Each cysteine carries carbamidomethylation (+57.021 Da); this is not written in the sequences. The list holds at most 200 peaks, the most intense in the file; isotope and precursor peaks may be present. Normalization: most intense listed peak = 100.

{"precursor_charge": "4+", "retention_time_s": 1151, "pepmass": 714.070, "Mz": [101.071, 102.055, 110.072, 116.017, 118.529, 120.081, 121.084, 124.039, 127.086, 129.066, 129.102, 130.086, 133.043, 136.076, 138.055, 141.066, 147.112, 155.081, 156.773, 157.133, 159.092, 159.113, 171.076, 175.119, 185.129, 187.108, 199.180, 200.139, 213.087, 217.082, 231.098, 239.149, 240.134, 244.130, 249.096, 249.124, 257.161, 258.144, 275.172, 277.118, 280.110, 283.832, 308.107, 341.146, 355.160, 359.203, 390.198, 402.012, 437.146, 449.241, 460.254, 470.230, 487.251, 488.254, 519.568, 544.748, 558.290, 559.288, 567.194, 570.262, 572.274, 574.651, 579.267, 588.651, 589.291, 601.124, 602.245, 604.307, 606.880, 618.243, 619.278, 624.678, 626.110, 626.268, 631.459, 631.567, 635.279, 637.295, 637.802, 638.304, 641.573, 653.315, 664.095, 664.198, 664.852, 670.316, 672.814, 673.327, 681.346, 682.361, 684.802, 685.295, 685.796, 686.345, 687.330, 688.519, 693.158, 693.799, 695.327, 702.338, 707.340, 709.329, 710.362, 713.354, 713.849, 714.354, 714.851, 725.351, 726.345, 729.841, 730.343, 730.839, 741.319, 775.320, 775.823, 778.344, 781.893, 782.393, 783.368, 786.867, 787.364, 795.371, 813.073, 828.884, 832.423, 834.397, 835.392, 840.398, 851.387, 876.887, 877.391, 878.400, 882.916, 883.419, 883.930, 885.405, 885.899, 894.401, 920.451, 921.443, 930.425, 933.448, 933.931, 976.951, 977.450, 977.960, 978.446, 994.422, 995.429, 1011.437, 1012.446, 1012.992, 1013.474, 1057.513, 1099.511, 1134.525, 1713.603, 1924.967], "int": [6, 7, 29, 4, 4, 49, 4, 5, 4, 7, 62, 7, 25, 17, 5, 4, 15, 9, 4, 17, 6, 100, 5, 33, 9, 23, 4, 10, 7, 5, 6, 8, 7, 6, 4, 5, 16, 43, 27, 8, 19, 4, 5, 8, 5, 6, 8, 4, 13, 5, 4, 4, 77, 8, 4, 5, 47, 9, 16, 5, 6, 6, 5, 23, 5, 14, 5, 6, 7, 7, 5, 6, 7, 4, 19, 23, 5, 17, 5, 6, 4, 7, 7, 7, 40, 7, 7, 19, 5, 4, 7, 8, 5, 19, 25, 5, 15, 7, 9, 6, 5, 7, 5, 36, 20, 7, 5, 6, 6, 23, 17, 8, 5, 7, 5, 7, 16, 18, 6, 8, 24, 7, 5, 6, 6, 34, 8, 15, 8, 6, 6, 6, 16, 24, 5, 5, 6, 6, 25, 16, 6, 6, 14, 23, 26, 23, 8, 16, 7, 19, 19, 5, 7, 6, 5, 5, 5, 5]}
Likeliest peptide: SVEDVRPHHTDANN[Deamidated]QSACFEAPDQK, 50%; else SVEDVRPHHTDANNQ[Deamidated]SACFEAPDQK, 40%; else SVEDVRPHHTDANNQSACFEAPDQK isolated at M+1, 5%
Taxon: Homo sapiens | Measured neutral mass: 2852.251 Da
Assigned peaks (first sequence):
- imm(Q), 101.071
- imm(E), 102.055
- imm(H), 110.072
- imm(F), 120.081
- imm(F) iso1, 121.084
- y1-H2O, 129.102
- y1-NH3, 130.086
- imm(C(cam)), 133.043
- y1, 147.112
- a2, 159.113
- b2, 187.108
- internal PD, 213.087
- internal TD, 217.082
- y4++, 244.130
- internal FE-CO, 249.124
- y2-H2O, 257.161
- y2-NH3, 258.144
- y2, 275.172
- internal FE, 277.118
- internal CF-CO, 280.110
- internal CF, 308.107
- internal PDQ, 341.146
- y3, 390.198
- internal CFE, 437.146
- y4-NH3, 470.230
- y4, 487.251
- y4 iso1, 488.254
- y5, 558.290
- y22++++, 635.279
- b11++, 637.295
- b11++ iso1, 637.802
- b11++ iso2, 638.304
- y6-NH3, 670.316
- b12++, 672.814
- b6, 686.345
- y6, 687.330
- b13++, 729.841
- b13++ iso1, 730.343
- b13++ iso2, 730.839
- b14-H2O++, 778.344
- b14++, 787.364
- y7, 834.397
- b15++, 851.387
- b8, 920.451
- b17++, 930.425
- y8, 994.422
- y8 iso1, 995.429
- b9, 1057.513

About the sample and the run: Sample: Homo sapiens. Experimental condition: material: fibroblast cells; treatment: interleukin 1-beta; extract: nuclear protein fraction; method: data-dependent LC-MS/MS, Q Exactive, label-free. Enzyme: trypsin. Fragmentation was carried out by HCD.